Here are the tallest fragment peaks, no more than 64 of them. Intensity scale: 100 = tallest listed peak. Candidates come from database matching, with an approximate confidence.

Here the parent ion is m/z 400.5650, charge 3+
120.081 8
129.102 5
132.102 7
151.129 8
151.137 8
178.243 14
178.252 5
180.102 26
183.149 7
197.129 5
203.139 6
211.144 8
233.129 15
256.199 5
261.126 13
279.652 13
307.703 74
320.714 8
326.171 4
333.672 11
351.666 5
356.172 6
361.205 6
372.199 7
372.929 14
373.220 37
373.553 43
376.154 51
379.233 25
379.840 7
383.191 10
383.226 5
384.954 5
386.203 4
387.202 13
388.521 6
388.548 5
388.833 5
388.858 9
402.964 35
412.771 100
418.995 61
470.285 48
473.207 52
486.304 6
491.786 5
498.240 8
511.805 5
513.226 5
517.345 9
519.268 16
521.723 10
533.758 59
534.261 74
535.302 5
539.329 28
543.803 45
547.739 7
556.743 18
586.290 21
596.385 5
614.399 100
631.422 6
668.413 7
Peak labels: 614.399 = y(5), 412.771 = y(7)++, 307.703 = y(5)++, 473.207 = b(4), 376.154 = b(3), 470.285 = y(8)++, 543.803 = y(9)++, 379.233 = parent-CH4SO+++, 586.290 = b(5), 233.129 = a(2), 261.126 = b(2), 517.345 = y(4), 211.144 = internal-PL, 183.149 = internal-PL-CO, 129.102 = y(1)-H2O, 596.385 = y(5)-H2O, 511.805 = y(9)-CH4SO++, 197.129 = b(2)-CH4SO, 326.171 = internal-DPL
Shortlist:
1) IM[Oxidation]DPLPLRTK	almost certain, 99%
Molecular formula: C53H94N14O15S; Calculated mass: 1198.6744 Da; Share of listed intensity explained: 47%; Cleavages seen: 6 of 9; Source protein: Aryl hydrocarbon receptor (AHR, P35869); Position in protein: 423-432; Species: Homo sapiens; Precursor neutral mass: 1198.673 Da; Order not shown by the fragments: L7-K10

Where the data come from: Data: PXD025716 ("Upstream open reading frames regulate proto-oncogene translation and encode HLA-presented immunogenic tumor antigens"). Material from Homo sapiens was analysed. Recorded for this sample: material: CD34-enriched hematopoietic progenitor cells from mobilized blood; clinical group: benign (no hematological malignancy); extract: HLA class I peptides (W6/32 immunoaffinity); method: nano-LC-MS/MS, Orbitrap Fusion Lumos, CID, positive. Digestion protocol: none (no protease). Dissociation method: CID.